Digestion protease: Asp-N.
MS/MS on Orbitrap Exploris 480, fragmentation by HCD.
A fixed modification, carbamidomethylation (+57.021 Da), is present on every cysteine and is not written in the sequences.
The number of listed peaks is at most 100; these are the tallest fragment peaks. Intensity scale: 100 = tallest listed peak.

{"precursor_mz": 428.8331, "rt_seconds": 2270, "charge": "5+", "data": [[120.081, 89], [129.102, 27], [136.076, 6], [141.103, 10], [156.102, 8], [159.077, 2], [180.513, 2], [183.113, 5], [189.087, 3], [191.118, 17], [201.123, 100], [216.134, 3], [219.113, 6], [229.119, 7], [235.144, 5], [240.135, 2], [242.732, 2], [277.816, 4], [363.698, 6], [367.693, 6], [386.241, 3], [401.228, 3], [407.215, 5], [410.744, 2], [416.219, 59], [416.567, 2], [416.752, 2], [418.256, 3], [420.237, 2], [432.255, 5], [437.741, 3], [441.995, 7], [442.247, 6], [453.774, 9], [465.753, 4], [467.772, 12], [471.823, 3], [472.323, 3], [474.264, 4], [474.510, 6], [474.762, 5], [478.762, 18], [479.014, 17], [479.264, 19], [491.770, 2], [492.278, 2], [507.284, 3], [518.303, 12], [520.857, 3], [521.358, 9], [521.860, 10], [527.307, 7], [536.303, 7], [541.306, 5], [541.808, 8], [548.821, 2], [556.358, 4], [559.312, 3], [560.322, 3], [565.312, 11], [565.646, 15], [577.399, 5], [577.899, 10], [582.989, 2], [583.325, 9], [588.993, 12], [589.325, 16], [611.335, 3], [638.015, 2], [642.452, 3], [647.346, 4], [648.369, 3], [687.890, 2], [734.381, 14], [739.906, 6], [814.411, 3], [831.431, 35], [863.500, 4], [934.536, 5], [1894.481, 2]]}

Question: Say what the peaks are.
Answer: [(518.30, "y4"), (647.35, "y5"), (734.38, "y6"), (367.69, "y6²⁺"), (831.43, "y7"), (416.22, "y7²⁺"), (277.82, "y7³⁺"), (465.75, "y8²⁺"), (611.34, "y10²⁺"), (739.91, "y12²⁺"), (536.30, "y13³⁺"), (565.31, "y14³⁺"), (588.99, "y15³⁺"), (638.02, "y16³⁺"), (229.12, "b2"), (216.13, "y2-H2O"), (814.41, "y7-NH3"), (407.22, "y7-H2O²⁺"), (201.12, "a2"), (159.08, "internal AS"), (191.12, "internal FA-CO"), (219.11, "internal FA"), (386.24, "internal KKE"), (120.08, "imm(F)"), (136.08, "imm(Y)"), (565.65, "y14³⁺+i"), (589.33, "y15³⁺+i")]

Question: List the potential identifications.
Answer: DIFASKKEKYVPSEQRKS
Estimated confidence: very high, 99%
Other candidates: nothing close